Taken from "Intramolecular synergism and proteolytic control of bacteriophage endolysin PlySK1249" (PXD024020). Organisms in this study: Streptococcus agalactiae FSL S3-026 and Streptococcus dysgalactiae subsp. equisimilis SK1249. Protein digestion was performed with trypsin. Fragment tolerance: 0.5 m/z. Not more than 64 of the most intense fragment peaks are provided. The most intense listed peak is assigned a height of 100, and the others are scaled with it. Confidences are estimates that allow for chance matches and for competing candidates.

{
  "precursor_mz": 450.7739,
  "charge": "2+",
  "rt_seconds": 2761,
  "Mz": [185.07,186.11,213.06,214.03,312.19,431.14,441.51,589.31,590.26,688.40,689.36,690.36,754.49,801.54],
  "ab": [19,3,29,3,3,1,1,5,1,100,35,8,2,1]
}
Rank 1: VIVDDVIK
Match confidence: 0.99
Molecular formula: C41H73N9O13 | Monoisotopic mass: 899.5328 Da | Error: +0.5 ppm | Explained intensity: 92% | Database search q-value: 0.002 | Observed mass: 899.533 Da
Peak annotations: 589.31 (y5), 688.40 (y6), 213.06 (b2), 312.19 (b3), 754.49 (b7), 185.07 (a2), 590.26 (y5 isotope), 689.36 (y6 isotope)